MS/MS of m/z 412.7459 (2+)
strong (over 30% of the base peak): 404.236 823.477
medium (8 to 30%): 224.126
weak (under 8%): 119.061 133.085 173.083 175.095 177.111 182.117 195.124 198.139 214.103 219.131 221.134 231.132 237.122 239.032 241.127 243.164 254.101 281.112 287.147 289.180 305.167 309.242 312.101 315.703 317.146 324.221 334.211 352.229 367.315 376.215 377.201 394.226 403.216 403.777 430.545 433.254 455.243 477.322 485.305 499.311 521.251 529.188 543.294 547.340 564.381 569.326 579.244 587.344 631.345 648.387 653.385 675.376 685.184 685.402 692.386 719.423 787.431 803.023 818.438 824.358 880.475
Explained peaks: no assignments
Rank 1: unidentified
Neutral mass: 823.477 Da

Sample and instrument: The sample under study is from Homo sapiens. There was no protease digestion in this experiment. Tandem mass spectra were obtained on TripleTOF 5600.